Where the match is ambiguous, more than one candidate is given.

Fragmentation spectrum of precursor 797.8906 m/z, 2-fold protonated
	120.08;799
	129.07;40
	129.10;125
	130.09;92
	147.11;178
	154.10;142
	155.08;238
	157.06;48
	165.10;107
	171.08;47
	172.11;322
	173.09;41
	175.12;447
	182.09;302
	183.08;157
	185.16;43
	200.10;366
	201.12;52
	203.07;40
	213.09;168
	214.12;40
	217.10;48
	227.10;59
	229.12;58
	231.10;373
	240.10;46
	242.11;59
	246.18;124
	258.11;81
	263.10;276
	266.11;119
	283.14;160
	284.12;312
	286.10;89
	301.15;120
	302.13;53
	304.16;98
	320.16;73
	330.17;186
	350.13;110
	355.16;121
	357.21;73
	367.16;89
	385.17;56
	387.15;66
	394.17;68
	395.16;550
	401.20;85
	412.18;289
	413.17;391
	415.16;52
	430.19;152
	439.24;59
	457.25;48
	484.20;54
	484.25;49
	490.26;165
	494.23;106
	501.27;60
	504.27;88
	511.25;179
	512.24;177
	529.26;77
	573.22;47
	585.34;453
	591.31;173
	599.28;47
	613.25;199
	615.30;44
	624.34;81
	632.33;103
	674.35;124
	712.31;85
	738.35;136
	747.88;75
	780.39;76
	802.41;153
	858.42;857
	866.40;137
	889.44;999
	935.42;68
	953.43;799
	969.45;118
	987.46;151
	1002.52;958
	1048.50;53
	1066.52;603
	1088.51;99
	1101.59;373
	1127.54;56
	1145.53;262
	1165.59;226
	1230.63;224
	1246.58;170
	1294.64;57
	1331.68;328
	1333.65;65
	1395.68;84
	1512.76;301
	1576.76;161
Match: QATEVISQM(ox)TSVER
Match confidence: secure
Alternative assignments: n/a
Modifications: oxidation on M9; Error: -0.1 ppm; Intensity explained: 54%; Cleavages seen: 11 of 13; Measured neutral mass: 1593.767 Da
Marked peaks: 889.44 y8-CH4SO, 1002.52 y9-CH4SO, 953.43 y8, 1066.52 y9, 175.12 y1, 413.17 b4-NH3, 1101.59 y10-CH4SO, 200.10 b2, 1331.68 y12-CH4SO, 172.11 a2, 284.12 b3-NH3, 182.09 b2-H2O, 412.18 b4-H2O, 1165.59 y10, 1230.63 y11-CH4SO, 330.17 int TEV, 511.25 b5-H2O, 512.24 b5-NH3, 591.31 y5, 490.26 y4, 283.14 b3-H2O, 183.08 b2-NH3, 802.41 y7-CH4SO, 430.19 b4, 866.40 y7, 738.35 y6, 674.35 y6-CH4SO, 301.15 b3, 1088.51 b10-NH3, 304.16 y2, 401.20 int ATEV, 1395.68 y12, 624.34 b6-H2O, 529.26 b5, 935.42 y8-H2O, 501.27 a5, 1294.64 y11, 1048.50 y9-H2O, 302.13 int ATE

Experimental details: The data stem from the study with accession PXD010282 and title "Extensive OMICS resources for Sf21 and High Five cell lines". Organisms in this study: Spodoptera frugiperda and Trichoplusia ni. The sample: strain: Sf21; material: cells; extract: tryptic peptides, high pH reversed-phase prefractionated; method: MaxQuant Andromeda peak list, HCD FTMS. The protease used was trypsin. Where isotope peaks gave a fragment's charge, it was converted to its singly charged m/z.